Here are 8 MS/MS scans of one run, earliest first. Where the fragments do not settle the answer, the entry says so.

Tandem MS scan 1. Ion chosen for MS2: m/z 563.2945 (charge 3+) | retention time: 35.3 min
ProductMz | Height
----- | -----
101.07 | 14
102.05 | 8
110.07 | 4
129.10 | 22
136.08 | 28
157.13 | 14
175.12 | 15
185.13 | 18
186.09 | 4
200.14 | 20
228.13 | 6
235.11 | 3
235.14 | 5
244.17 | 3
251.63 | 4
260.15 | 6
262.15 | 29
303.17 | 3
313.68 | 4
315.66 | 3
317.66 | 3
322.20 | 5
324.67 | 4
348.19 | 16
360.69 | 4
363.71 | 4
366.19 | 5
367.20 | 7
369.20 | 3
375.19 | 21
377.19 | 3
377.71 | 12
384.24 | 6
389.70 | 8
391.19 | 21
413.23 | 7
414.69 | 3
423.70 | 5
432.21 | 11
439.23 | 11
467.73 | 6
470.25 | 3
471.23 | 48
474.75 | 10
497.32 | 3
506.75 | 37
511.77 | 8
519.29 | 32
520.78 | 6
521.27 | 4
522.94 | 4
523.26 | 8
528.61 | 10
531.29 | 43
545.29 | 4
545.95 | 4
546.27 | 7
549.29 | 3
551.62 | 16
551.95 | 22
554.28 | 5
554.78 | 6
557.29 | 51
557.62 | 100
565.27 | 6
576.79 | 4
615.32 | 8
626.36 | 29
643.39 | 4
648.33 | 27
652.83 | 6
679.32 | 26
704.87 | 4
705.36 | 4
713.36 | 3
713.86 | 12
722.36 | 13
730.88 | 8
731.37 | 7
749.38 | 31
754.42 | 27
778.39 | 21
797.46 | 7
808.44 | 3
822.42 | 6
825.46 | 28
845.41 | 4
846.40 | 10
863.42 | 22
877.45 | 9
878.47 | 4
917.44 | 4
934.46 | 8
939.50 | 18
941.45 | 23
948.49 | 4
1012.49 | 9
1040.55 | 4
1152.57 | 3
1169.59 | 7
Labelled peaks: 175.12 y1, 262.15 y2, 391.19 y3, 519.29 y4, 260.15 y4^2, 648.33 y5, 324.67 y5^2, 749.38 y6, 375.19 y6^2, 863.42 y7, 432.21 y7^2, 934.46 y8, 467.73 y8^2, 652.83 y11^2, 730.88 y12^2, 228.13 b2, 384.24 b3, 497.32 b4, 626.36 b5, 313.68 b5^2, 754.42 b6, 377.71 b6^2, 825.46 b7, 413.23 b7^2, 939.50 b8, 470.25 b8^2, 1040.55 b9, 520.78 b9^2, 1169.59 b10, 713.86 b12^2, 251.63 y4-17^2, 315.66 y5-18^2, 731.37 y6-18, 366.19 y6-18^2, 845.41 y7-18, 846.40 y7-17, 423.70 y7-17^2, 917.44 y8-17, 523.26 y9-17^2, 722.36 y12-17^2, 369.20 b6-17^2, 808.44 b7-17, 511.77 b9-18^2, 1152.57 b10-17, 576.79 b10-17^2, 704.87 b12-18^2, 705.36 b12-17^2, 200.14 a2, 797.46 a7, 557.29 p-18^3, 557.62 p-17^3, 186.09 AN internal, 101.07 imm(Q), 102.05 imm(E)
Call: NIRIEQANTEKESR, almost certain, 99%
Formula: C68H118N24O26
Neutral mass: 1686.862 Da
Another precursor seems to contribute: IAYVNKM(ox)DR (2+, m/z 563.29): 185.13 b2, 348.19 b3, 565.27 y4, 679.32 y5, 778.39 y6, 941.45 y7, 1012.49 y8

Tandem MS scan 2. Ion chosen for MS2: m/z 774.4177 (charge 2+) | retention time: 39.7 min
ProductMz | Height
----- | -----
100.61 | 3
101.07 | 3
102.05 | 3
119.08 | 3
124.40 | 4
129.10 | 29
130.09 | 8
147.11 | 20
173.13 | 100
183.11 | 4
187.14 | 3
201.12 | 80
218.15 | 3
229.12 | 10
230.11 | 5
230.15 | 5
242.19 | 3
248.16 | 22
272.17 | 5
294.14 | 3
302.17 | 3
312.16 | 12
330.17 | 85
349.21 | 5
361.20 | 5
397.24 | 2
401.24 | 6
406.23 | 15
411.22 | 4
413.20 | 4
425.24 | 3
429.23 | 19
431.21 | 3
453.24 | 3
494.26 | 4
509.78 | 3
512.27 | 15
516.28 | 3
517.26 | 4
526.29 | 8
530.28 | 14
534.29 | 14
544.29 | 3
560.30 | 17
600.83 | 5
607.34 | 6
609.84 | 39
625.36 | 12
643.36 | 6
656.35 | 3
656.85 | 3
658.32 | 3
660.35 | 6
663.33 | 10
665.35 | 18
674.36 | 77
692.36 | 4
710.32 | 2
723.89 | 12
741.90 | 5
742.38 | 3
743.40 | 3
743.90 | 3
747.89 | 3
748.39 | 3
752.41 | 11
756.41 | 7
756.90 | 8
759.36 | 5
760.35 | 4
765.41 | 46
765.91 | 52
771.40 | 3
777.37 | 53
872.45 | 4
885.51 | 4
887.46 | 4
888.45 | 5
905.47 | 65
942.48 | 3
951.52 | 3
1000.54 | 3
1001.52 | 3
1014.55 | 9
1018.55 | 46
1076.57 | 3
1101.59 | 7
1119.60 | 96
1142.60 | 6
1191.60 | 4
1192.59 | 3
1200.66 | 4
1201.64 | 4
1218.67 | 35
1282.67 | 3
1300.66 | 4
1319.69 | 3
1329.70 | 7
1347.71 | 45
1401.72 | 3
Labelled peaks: 147.11 y1, 248.16 y2, 349.21 y3, 406.23 y4, 534.29 y5, 663.33 y6, 777.37 y7, 905.47 y8, 453.24 y8^2, 1018.55 y9, 509.78 y9^2, 1119.60 y10, 560.30 y10^2, 1218.67 y11, 609.84 y11^2, 1347.71 y12, 674.36 y12^2, 723.89 y13^2, 201.12 b2, 330.17 b3, 429.23 b4, 530.28 b5, 643.36 b6, 885.51 b8, 1014.55 b9, 1142.60 b10, 1300.66 b12, 1401.72 b13, 129.10 y1-18, 130.09 y1-17, 230.15 y2-18, 516.28 y5-18, 517.26 y5-17, 759.36 y7-18, 760.35 y7-17, 887.46 y8-18, 888.45 y8-17, 1000.54 y9-18, 1001.52 y9-17, 1101.59 y10-18, 1200.66 y11-18, 1201.64 y11-17, 600.83 y11-18^2, 1329.70 y12-18, 665.35 y12-18^2, 183.11 b2-18, 312.16 b3-18, 411.22 b4-18, 512.27 b5-18, 625.36 b6-18, 1282.67 b12-18, 692.36 b13-18^2, 173.13 a2, 302.17 a3, 401.24 a4, 765.41 p-18^2, 765.91 p-17^2, 229.12 VE internal, 242.19 LK internal, 101.07 imm(Q), 102.05 imm(E)
Call: TVEVTLKNEQGTTK, almost certain, 99%
Formula: C65H114N18O25
Neutral mass: 1546.821 Da

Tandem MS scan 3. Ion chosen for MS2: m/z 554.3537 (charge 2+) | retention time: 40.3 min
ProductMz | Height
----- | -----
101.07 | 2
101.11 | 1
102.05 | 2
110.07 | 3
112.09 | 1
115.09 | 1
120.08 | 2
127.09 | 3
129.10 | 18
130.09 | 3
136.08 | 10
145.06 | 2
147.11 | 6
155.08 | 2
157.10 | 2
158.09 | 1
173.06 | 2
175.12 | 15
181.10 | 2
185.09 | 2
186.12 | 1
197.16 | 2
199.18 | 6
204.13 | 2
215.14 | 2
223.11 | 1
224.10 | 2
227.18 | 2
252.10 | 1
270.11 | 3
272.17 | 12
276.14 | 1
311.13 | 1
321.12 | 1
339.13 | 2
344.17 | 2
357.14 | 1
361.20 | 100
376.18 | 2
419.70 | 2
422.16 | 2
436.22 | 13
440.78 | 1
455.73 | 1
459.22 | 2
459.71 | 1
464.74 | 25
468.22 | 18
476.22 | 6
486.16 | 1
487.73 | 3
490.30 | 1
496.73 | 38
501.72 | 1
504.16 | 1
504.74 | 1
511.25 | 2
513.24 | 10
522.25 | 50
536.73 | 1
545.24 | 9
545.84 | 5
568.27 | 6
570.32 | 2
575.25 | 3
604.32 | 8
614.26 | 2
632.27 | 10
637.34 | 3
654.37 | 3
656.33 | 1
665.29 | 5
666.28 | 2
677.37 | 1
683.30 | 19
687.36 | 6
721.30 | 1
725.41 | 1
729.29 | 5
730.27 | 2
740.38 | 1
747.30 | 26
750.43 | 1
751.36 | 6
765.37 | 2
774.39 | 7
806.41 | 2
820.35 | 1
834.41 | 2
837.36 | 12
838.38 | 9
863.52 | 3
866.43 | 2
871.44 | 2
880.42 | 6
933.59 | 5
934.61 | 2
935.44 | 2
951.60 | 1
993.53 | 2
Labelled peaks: 175.12 y1, 654.37 y5, 933.59 b8, 158.09 y1-17, 637.34 y5-17, 750.43 y6-17, 863.52 y7-17, 101.11 a1, 545.84 p-17^2, 102.05 imm(E), 112.09 imm(R-17)
Call: KVLLPRPER, highly likely, 90%
Formula: C50H90N16O12
Species: Bacteroides intestinalis
Neutral mass: 1106.693 Da

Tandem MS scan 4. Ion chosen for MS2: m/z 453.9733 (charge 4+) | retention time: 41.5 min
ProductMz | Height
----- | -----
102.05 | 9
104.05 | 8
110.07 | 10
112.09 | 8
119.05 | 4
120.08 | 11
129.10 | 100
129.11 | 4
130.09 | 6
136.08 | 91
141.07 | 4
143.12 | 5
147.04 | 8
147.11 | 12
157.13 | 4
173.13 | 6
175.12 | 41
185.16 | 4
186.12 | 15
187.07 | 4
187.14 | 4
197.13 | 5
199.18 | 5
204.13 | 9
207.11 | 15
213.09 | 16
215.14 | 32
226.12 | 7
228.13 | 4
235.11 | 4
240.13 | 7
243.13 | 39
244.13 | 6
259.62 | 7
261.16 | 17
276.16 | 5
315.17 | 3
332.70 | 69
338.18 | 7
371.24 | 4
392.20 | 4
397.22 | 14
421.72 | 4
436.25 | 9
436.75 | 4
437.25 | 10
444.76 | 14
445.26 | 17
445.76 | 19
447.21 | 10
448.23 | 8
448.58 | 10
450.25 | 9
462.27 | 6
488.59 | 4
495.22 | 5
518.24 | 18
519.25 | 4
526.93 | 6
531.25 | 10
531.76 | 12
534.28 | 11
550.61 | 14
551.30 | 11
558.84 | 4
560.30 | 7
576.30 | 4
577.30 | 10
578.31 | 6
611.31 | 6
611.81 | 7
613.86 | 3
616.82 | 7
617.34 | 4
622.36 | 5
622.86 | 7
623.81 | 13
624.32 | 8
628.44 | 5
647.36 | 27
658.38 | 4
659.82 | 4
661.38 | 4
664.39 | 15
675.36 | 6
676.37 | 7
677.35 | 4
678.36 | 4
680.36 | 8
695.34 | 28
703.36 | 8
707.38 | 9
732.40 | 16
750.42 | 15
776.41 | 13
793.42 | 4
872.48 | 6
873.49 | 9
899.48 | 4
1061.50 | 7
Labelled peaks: 147.11 y1, 261.16 y2, 447.21 y4, 560.30 y5, 707.38 y6, 611.31 y11^2, 675.36 y12^2, 488.59 y13^3, 526.93 y14^3, 550.61 y15^3, 235.11 b2, 129.10 y1-18, 130.09 y1-17, 244.13 y2-17, 207.11 a2, 102.05 imm(E), 120.08 imm(F), 136.08 imm(Y), 611.81 y11^2+i
Call: YADNKAEGEKFLADNK, almost certain, 99%
Formula: C79H121N21O28
Neutral mass: 1811.864 Da

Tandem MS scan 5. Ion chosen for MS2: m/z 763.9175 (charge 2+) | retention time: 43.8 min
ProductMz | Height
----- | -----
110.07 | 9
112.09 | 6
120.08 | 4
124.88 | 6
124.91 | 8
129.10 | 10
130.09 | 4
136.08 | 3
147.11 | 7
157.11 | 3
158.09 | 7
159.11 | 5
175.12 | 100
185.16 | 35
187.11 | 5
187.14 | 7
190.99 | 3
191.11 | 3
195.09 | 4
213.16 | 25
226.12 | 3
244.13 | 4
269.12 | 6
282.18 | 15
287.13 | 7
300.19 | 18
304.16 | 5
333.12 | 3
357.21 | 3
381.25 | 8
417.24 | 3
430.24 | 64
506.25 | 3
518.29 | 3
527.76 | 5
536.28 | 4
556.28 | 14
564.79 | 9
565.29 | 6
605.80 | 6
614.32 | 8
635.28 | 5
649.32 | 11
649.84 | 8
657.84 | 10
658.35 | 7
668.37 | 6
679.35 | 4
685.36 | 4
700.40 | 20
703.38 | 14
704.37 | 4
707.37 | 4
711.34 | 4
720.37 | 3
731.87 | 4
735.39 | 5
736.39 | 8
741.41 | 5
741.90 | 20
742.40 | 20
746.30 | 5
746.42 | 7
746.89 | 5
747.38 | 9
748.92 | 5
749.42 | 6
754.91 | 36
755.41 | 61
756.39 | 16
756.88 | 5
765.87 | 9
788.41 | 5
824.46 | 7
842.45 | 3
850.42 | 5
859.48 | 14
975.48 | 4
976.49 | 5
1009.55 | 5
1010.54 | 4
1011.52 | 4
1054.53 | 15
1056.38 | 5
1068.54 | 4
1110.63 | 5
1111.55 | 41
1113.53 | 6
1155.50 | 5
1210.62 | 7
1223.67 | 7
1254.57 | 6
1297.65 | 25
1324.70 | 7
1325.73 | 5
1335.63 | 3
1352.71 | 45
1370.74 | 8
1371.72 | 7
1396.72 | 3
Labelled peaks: 175.12 y1, 304.16 y2, 417.24 y3, 518.29 y4, 703.38 y6, 859.48 y7, 430.24 y7^2, 536.28 y9^2, 564.79 y10^2, 614.32 y11^2, 657.84 y12^2, 707.37 y13^2, 213.16 b2, 300.19 b3, 668.37 b7, 824.46 b8, 1009.55 b10, 1223.67 b12, 1352.71 b13, 157.11 y1-18, 158.09 y1-17, 287.13 y2-17, 685.36 y6-18, 842.45 y7-17, 1054.53 y9-17, 527.76 y9-17^2, 1111.55 y10-17, 556.28 y10-17^2, 1210.62 y11-17, 605.80 y11-17^2, 1297.65 y12-17, 649.32 y12-17^2, 1396.72 y13-17, 282.18 b3-18, 381.25 b4-18, 185.16 a2, 754.91 p-18^2, 755.41 p-17^2, 159.11 VS-28 internal, 187.11 VS internal, 226.12 SVG-18 internal, 244.13 SVG internal, 112.09 imm(R-17)
Call: IVSVGPDRGQTIER, almost certain, 99%
Formula: C64H111N21O22
Species: Bacteroides intestinalis
Neutral mass: 1525.820 Da

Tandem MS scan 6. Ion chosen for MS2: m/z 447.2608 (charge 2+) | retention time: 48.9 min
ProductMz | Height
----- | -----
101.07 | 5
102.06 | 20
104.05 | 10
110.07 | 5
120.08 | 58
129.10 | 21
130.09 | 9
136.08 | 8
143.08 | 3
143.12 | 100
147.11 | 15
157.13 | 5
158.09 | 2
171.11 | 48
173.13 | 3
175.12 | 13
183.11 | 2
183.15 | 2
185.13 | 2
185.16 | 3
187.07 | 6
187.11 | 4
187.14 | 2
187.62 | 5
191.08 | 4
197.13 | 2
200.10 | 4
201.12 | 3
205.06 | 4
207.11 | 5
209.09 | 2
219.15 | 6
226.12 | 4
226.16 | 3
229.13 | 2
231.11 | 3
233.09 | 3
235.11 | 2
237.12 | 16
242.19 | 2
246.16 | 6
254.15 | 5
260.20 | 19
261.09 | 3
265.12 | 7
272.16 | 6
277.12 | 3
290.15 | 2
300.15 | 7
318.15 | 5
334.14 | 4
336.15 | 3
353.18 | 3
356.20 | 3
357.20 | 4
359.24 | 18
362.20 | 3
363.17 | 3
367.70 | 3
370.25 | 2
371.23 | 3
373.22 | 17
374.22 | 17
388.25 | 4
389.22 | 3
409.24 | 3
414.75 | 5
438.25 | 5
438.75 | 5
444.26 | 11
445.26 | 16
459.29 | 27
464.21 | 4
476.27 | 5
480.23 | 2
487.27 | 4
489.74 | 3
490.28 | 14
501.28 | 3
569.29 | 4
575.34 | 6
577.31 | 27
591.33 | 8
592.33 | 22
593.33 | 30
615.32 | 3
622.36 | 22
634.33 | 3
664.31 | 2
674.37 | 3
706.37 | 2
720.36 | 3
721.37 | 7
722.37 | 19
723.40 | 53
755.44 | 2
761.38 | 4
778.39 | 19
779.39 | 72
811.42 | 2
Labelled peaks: 147.11 y1, 260.20 y2, 388.25 y3, 459.29 y4, 622.36 y5, 723.40 y6, 362.20 y6^2, 171.11 b2, 272.16 b3, 129.10 y1-18, 130.09 y1-17, 242.19 y2-18, 370.25 y3-18, 371.23 y3-17, 254.15 b3-18, 143.12 a2, 438.25 p-18^2, 363.17 YAQ internal, 464.21 TYAQ internal, 101.07 imm(Q), 136.08 imm(Y)
Call: GITYAQLK, highly likely, 90%
Formula: C41H68N10O12
Neutral mass: 892.507 Da

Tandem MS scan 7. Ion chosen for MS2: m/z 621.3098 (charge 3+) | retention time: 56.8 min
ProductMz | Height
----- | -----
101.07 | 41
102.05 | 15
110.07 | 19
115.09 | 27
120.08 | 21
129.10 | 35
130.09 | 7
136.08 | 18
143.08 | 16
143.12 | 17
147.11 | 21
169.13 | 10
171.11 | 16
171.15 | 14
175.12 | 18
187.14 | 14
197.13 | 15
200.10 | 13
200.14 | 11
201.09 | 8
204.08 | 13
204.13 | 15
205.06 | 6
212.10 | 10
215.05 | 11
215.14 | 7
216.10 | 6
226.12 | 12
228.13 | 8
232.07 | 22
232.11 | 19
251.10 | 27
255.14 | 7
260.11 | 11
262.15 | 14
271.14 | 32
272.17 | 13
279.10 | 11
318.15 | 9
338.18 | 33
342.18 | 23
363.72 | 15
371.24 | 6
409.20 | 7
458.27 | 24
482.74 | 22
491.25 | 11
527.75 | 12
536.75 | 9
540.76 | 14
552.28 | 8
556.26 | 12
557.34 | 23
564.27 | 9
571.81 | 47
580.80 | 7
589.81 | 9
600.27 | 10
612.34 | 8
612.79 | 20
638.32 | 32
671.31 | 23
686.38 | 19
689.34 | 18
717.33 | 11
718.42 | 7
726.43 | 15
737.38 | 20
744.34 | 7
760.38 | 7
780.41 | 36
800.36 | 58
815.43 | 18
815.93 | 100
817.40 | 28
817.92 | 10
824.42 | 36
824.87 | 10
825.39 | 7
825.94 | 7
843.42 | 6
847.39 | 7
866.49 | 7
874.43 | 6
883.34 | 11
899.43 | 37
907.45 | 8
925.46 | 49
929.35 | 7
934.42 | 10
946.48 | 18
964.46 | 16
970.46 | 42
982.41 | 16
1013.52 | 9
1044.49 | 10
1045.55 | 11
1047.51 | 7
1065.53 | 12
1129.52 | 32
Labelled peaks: 175.12 y1, 272.17 y2, 371.24 y3, 458.27 y4, 557.34 y5, 686.38 y6, 815.43 y7, 589.81 y10^2, 780.41 y14^2, 815.93 y15^2, 232.07 b2, 847.39 b8, 934.42 b9, 1047.51 b10, 255.14 y2-17, 580.80 y10-18^2, 204.08 a2, 200.10 AGA internal, 102.05 imm(E), 136.08 imm(Y)
Call: AC(cam)AGARPYSIEEVSVPR, almost certain, 99%
Formula: C79H128N24O26S
Neutral mass: 1860.908 Da
Another precursor seems to contribute: IGM(ox)TSVFSAEGK (2+, m/z 621.81): 147.11 y1, 171.11 b2, 204.13 y2, 318.15 b3, 491.25 y5, 638.32 y6, 737.38 y7, 824.42 y8, 925.46 y9, 1129.52 y11

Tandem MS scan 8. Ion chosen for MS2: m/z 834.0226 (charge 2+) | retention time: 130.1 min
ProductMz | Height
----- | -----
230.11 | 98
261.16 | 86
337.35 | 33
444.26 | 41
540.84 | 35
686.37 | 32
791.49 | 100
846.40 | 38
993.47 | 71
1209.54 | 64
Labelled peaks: 261.16 b2
Call: FIPPIRRIAIETLK, about even, 60% or other, about even, 40%
Neutral mass: 1666.031 Da

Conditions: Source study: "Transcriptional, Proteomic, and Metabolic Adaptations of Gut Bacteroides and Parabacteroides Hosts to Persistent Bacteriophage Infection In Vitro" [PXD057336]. For digestion, trypsin was used. Instrument: Orbitrap Exploris 480, HCD.